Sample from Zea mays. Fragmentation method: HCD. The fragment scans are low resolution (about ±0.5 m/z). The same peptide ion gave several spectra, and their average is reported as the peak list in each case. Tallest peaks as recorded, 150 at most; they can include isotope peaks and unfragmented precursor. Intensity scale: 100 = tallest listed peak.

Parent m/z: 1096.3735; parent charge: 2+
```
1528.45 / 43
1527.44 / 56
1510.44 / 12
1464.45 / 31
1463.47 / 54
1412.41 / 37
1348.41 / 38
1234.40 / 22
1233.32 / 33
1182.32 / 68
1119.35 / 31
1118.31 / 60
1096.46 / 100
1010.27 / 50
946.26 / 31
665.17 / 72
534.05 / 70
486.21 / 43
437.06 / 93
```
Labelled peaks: y10 = 1182.32, y12 +DD = 1412.41, y13 +D = 1527.44, y13-NH3 = 1510.44, b5-H2O = 534.05, b4 or y3 = 437.06, b6 or y5 = 665.17, y8 or b9 = 1010.27, y13 M+1 = 1528.45
Best match: SSM[Oxidation]DDIDDDGDDDDDLDM[Oxidation]R (fairly confident, 90%)
PTMs: oxidation on M3 and oxidation on M18; Chemical formula: C80H122N22O46S2; Explained intensity: 53%; Backbone bonds with an ion: 3 of 18; Order not fixed by the main ion series: S1-I6, G10-R19